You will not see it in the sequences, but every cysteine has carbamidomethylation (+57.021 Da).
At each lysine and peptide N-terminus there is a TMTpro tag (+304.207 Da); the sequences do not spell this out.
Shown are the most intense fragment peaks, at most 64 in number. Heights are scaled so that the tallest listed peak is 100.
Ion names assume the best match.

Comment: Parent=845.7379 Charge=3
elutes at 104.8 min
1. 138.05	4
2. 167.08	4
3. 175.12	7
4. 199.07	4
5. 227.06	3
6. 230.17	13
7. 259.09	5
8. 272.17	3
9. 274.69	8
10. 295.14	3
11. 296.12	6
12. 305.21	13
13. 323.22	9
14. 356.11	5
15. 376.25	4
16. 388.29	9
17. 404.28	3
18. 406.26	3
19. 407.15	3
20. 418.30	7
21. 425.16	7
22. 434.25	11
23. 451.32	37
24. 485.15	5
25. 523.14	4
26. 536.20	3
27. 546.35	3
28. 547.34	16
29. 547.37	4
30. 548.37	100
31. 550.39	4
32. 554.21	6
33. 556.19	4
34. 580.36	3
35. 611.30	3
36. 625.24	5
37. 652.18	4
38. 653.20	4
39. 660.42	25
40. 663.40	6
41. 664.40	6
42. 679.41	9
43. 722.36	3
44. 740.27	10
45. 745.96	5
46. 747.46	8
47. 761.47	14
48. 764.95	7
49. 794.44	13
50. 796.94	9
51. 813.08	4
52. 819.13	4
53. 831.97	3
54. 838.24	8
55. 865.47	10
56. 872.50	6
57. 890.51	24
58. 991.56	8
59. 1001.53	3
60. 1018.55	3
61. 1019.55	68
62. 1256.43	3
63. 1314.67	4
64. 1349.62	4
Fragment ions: internal-EE at 259.09, y2²⁺ at 274.69, whole tag at 305.21, a1 at 406.26, b1 at 434.25, y1 at 451.32, internal-EEPS(+79.97) at 523.14, b2 at 547.34, y2 at 548.37, internal-PS(+79.97)EEE at 652.18, b3 at 660.42, y3 at 679.41, b4 at 761.47, y4 at 794.44, prec-H3PO4³⁺ at 813.08, y5 at 865.47, b5-H2O at 872.50, b5 at 890.51, a6 at 991.56, b6-H2O at 1001.53, b6 at 1019.55, b9-H3PO4 at 1314.67
Suggested sequence: EIITEEPS(+79.97)EEEADMPK
Match confidence: firm, 99%
Modifications: phosphorylation on S8
Precursor mass error: -3.1 ppm
Backbone bonds with an ion: 11 of 15
Precursor neutral mass: 2534.192 Da

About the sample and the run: Sample conditions: fraction: 6. The protein sample was treated with trypsin for digestion. The experiment used HCD for fragmentation.